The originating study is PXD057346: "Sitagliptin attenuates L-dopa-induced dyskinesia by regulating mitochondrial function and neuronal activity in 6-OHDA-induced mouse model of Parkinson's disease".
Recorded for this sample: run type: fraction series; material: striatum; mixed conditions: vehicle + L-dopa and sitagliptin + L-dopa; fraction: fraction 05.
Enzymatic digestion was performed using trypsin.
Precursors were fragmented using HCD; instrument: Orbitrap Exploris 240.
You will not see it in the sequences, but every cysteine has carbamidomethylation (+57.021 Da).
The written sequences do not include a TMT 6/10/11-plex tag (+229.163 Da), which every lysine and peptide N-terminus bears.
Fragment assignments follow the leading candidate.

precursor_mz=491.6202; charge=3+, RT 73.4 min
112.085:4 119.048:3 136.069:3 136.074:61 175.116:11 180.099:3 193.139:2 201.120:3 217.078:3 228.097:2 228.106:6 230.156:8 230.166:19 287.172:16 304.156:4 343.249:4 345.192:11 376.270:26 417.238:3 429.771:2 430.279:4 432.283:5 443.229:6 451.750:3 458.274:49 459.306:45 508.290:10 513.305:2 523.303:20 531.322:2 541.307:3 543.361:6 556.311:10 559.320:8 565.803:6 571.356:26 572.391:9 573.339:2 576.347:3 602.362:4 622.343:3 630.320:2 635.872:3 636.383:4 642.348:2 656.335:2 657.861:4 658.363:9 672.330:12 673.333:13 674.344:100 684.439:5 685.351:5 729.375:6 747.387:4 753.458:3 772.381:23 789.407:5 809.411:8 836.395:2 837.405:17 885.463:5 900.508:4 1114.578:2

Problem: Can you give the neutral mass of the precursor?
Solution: 1471.839 Da; that is (m/z − 1.00728) times 3.

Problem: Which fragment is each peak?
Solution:
y1	175.116
y2	304.156
y4	573.339
y4++	287.172
y6	789.407
y7++	451.750
y8++	508.290
y9++	565.803
b1	343.249
b2	458.274
b3	571.356
b4	684.439
b6	900.508
y3-NH3	443.229
y4-NH3	556.311
y5-NH3	685.351
y6-NH3	772.381
y7-NH3	885.463
b5-H2O	753.458
b8-H2O++	576.347
a2	430.279
a3	543.361
immonium R-NH3	112.085
intact tag	230.166

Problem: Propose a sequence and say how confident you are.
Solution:
1) LDLISELRER (99%)

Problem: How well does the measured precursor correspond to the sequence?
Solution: By calculation the m/z is 491.6260, which means an error of -11.8 ppm.

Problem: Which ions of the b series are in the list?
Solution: b1, b2, b3, b4 and b6.